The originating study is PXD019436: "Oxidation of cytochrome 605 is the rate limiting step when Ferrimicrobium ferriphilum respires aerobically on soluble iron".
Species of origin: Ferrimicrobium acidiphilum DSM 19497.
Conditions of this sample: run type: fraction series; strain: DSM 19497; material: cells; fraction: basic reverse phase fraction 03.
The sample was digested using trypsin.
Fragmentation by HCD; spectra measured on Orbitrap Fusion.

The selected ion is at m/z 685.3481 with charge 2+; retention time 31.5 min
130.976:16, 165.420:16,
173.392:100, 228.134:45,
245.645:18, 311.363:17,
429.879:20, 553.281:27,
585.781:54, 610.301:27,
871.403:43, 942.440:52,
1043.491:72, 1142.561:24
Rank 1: LNVTANFGSQYR (secure)
Mods: none
Calculated mass: 1368.6786 Da
Precursor error: +2.2 ppm
Bonds covered: 6 of 11
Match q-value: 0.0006
Protein match: Orc1-like AAA ATPase domain-containing protein (FEAC_20330, A0A0D8FSQ2)
Position in protein: 325-336
Measured neutral mass: 1368.682 Da
Residues whose order the peaks leave open: L1-N2, N6-F7, S9-R12
Peak assignments: 553.28 (y4); 610.30 (y5); 871.40 (y7); 942.44 (y8); 1043.49 (y9); 1142.56 (y10); 228.13 (b2)